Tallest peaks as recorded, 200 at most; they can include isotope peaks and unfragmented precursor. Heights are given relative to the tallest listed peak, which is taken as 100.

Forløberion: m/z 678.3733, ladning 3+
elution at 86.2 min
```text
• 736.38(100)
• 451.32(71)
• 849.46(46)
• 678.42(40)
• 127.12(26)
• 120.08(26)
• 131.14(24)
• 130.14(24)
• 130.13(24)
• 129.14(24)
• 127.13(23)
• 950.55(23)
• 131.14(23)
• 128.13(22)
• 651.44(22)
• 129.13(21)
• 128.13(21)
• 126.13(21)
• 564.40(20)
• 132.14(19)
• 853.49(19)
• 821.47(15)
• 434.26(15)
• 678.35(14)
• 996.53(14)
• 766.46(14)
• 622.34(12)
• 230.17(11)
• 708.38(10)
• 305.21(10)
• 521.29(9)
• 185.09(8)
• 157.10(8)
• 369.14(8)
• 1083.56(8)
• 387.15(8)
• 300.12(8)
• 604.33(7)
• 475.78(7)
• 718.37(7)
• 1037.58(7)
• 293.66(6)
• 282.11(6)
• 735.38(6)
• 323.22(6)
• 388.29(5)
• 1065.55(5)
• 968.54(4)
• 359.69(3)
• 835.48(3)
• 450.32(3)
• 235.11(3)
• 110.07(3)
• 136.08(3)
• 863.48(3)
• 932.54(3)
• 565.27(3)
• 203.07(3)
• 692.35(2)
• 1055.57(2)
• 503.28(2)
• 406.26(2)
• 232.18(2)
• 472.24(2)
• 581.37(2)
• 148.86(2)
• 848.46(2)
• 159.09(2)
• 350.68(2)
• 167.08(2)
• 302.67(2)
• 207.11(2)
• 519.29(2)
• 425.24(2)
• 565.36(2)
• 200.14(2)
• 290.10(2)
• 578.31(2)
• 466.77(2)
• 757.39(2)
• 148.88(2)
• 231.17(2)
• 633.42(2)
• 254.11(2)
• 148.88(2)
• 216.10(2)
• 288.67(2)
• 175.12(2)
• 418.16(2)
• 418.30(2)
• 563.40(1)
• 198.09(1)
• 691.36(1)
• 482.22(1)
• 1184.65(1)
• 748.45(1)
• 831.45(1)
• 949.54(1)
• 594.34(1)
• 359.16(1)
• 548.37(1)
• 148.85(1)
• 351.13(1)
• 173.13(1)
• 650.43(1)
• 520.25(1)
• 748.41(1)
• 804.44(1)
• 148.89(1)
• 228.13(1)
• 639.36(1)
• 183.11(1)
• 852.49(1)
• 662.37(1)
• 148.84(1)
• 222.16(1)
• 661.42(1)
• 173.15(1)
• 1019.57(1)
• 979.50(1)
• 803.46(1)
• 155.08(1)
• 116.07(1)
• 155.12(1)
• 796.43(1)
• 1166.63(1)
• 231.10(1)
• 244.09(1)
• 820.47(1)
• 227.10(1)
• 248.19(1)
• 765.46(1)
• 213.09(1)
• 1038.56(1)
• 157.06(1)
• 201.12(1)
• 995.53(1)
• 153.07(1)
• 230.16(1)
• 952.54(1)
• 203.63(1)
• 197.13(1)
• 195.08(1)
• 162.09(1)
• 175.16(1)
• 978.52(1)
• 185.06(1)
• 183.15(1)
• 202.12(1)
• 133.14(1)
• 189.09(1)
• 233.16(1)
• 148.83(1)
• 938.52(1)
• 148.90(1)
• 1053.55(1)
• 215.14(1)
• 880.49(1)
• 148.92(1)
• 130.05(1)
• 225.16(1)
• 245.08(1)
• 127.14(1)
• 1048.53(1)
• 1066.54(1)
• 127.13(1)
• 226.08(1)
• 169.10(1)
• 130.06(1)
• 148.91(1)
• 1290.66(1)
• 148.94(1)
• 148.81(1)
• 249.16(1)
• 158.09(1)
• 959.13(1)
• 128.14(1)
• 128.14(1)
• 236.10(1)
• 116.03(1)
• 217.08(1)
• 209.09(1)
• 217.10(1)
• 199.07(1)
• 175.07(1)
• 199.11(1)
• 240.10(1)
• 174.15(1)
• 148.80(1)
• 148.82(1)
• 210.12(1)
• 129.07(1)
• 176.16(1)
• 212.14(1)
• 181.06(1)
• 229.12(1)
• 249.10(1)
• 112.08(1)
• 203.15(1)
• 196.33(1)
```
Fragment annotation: Imm-F = 120.08 | reporter = 126.13 | reporter = 127.12 | reporter = 127.13 | reporter = 127.13 | reporter = 127.14 | reporter = 128.13 | reporter = 128.13 | reporter = 128.14 | reporter = 128.14 | reporter = 129.13 | reporter = 129.14 | reporter = 130.13 | reporter = 130.14 | reporter = 131.14 | reporter = 131.14 | reporter = 132.14 | reporter = 133.14 | int. SP-CO = 157.10 | int. SP-H2O = 167.08 | int. SL-CO = 173.13 | int. SD-CO = 175.07 | int. SL-H2O = 183.11 | int. SD-H2O = 185.06 | int. SP = 185.09 | int. ST = 189.09 | int. TN-H2O = 198.09 | int. NI-CO = 200.14 | int. SL = 201.12 | int. SD = 203.07 | int. FS-CO = 207.11 | int. TN = 216.10 | int. FS-H2O = 217.10 | int. NI = 228.13 | int. FS = 235.11 | int. PSD-H2O = 282.11 | int. SDS = 290.10 | int. PSD = 300.12 | cleaved tag = 305.21 | int. SPSD = 387.15 | a1 = 406.26 | b1 = 434.26 | y1 = 451.32 | y6-H2O++ = 466.77 | y6++ = 475.78 | b2-H2O = 503.28 | y7++ = 519.29 | b2 = 521.29 | y2 = 564.40 | a3 = 594.34 | b3-H2O = 604.33 | b3 = 622.34 | y3-H2O = 633.42 | y3 = 651.44 | a4 = 708.38 | b4-H2O = 718.37 | b4 = 736.38 | y4-H2O = 748.45 | y4 = 766.46 | a5 = 821.47 | b5-H2O = 831.45 | y5-H2O = 835.48 | b5 = 849.46 | y5 = 853.49 | y6-H2O = 932.54 | y6 = 950.55 | a6 = 968.54 | b6-H2O = 978.52 | b6-NH3 = 979.50 | b6 = 996.53 | y7-H2O = 1019.57 | y7 = 1037.58 | a7 = 1055.57 | b7-H2O = 1065.55 | b7 = 1083.56 | y8-H2O = 1166.63 | y8 = 1184.65
Best match: [TMTpro]-ESTNIFSPSDSLK[TMTpro]
Probability: 99%
Precursor mass error: +0.3 ppm | Explained intensity: 80% | Backbone bonds with an ion: 12 of 12 | From protein: Ataxin-10 (Atxn10, P28658) | Organism: Mus musculus | Order taken from the database: none

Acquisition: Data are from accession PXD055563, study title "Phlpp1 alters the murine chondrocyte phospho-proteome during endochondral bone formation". Species sampled: Mus musculus. Sample details: material: chondrocytes; extract: total protein (unenriched); fraction: 04. Digestion was done with trypsin. The spectra were recorded on Orbitrap Fusion Lumos.